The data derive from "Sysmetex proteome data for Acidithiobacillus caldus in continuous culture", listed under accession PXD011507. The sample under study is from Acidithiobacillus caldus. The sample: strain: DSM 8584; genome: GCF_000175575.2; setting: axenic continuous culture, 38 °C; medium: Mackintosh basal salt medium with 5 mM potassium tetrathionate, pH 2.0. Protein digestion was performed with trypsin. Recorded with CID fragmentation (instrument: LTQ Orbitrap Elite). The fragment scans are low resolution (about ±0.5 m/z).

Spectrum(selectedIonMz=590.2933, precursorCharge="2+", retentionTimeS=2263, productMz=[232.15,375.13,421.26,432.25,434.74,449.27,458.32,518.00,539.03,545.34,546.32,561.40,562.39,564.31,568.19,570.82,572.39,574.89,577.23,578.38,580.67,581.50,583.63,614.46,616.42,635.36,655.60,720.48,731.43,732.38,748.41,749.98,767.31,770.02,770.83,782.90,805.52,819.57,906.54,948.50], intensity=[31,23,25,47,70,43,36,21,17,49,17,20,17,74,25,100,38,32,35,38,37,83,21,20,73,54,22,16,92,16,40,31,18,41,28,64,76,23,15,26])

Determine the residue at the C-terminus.
Arginine, i.e. R.

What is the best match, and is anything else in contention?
{"(pyro)-QSLHDALAEGR": "99%"}

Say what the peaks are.
- 232.15: y2
- 421.26: a4
- 432.25: y4
- 434.74: y8²⁺
- 449.27: b4
- 545.34: y5
- 564.31: b5
- 581.50: parent-H2O²⁺
- 616.42: y6
- 635.36: b6
- 731.43: y7
- 732.38: y7 M+1
- 748.41: b7
- 819.57: b8
- 948.50: b9

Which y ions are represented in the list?
y2, y4, y5, y6, y7 and y8.